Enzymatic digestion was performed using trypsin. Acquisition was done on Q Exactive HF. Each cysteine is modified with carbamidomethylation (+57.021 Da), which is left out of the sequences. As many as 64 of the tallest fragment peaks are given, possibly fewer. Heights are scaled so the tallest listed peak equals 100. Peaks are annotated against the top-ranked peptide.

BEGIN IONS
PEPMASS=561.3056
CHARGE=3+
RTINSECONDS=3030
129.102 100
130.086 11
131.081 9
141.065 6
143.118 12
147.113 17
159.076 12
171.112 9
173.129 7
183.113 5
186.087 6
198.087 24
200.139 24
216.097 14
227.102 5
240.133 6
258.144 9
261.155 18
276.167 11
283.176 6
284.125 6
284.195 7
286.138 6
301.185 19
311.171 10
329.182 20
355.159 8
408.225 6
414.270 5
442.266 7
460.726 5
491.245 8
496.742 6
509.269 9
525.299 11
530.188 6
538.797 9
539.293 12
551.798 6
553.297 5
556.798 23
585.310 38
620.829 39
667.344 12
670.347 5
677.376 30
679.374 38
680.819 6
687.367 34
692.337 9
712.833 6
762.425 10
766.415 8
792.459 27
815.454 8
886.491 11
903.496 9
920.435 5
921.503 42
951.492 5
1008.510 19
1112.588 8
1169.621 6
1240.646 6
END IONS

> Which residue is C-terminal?
K, lysine.

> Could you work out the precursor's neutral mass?
Multiplying (m/z − 1.00728) by 3 gives a neutral mass of 1680.895 Da.

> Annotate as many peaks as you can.
147.11	y1 +K
261.16	y2 +N
131.08	y2++
491.25	y4 +TE
687.37	y6 +PV
815.45	y7 +K
886.49	y8 +A
1112.59	y10 +PE
556.80	y10++
1169.62	y11 +G
585.31	y11++
1240.65	y12 +A
620.83	y12++
677.38	y13++ +L
762.43	y15++ +GL
159.08	b2 +AS
216.10	b3 +G
329.18	b4 +L
442.27	b5 +L
129.10	y1-H2O
130.09	y1-NH3
670.35	y6-NH3
141.07	b2-H2O
198.09	b3-H2O
311.17	b4-H2O
301.19	a4
414.27	a5
143.12	int GL-CO
171.11	int GL
200.14	int AK
227.10	int PE
240.13	int SGL-H2O
258.14	int SGL
284.13	int GPE
284.20	int GLL
355.16	int AGPE

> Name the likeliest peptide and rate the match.
ASGLLAGPEAKPVTENK, 90%

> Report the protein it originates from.
6-phosphogluconate dehydrogenase, decarboxylating (BATR1942_10240, A0ABN3ZBJ5), residues 299 to 315.

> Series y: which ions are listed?
y1, y2, y4, y6, y7, y8, y10, y11, y12, y13 and y15.

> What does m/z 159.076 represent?
At m/z 159.076: b2, corresponding to the first 2 residues (AS), charge 1+.